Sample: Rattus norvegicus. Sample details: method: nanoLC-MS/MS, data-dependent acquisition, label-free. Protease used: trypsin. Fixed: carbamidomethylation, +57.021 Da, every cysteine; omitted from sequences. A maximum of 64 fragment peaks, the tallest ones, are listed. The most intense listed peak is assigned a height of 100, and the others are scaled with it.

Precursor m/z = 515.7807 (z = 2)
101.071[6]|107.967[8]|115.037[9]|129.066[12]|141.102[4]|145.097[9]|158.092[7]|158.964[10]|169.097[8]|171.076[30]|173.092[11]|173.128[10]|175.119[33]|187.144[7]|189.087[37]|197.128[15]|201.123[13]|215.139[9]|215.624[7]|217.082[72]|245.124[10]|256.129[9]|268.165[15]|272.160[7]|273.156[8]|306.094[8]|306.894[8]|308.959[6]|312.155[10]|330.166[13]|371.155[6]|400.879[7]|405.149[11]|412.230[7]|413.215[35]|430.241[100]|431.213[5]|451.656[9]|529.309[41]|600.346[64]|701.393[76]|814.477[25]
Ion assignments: 141.102 = internal-PA-CO | 145.097 = internal-TA-CO | 158.092 = y1-NH3 | 169.097 = internal-PA | 173.092 = internal-TA | 175.119 = y1 | 187.144 = internal-LT-CO | 189.087 = a2 | 197.128 = internal-VP | 215.139 = internal-LT | 217.082 = b2 | 245.124 = y2-NH3 | 256.129 = internal-PAS | 268.165 = internal-AVP | 272.160 = internal-TAV | 312.155 = b3-H2O | 330.166 = b3 | 412.230 = y4-H2O | 413.215 = y4-NH3 | 430.241 = y4 | 431.213 = b4 | 529.309 = y5 | 600.346 = y6 | 701.393 = y7 | 814.477 = y8
What it could be: {"TDLTAVPASR": "99%"}
Elemental formula: C43H75N13O16; Error: +1.3 ppm; Intensity explained: 79%; Bonds covered: 6 of 9; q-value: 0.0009; Protein's organism: Rattus norvegicus; Order not shown by the fragments: T1-D2, P7-S9